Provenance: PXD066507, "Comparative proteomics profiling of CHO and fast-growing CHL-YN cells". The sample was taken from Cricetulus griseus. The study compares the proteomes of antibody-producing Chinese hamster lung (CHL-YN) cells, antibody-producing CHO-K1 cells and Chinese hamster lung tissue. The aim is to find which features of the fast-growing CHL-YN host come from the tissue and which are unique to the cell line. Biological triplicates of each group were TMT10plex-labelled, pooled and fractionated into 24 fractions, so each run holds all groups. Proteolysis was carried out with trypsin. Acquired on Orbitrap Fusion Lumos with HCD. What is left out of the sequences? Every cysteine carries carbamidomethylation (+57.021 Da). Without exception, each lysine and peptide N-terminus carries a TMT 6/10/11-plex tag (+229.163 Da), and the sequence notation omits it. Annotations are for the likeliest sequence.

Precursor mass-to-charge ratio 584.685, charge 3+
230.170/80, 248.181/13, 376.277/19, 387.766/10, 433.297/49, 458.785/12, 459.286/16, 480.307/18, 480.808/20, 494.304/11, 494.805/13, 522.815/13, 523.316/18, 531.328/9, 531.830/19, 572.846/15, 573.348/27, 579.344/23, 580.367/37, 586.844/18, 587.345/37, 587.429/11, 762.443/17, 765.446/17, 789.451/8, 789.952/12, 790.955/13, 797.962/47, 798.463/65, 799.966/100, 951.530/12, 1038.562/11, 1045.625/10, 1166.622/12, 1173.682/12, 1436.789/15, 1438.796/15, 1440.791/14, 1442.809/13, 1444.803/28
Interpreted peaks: 230.170 = tag ion, 376.277 = y1, 433.297 = y2, 458.785 = b5(2+), 494.304 = b6(2+), 494.805 = b6(2+) iso1, 522.815 = b7(2+), 580.367 = y3, 586.844 = b8(2+), 587.429 = b1, 765.446 = y5
Peptide call: KQSGGAGQFGK
Confidence: firm, 99%
Could also be: none in contention
Formula: C69[13C]12H133N18[15N]3O21 | Share of listed intensity explained: 31% | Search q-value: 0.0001 | From protein: Elongation factor G, mitochondrial (Gfm1, G3I518) | Location: 541-551 | Precursor neutral mass: 1751.033 Da | Order not fixed by the main ion series: Q2-G5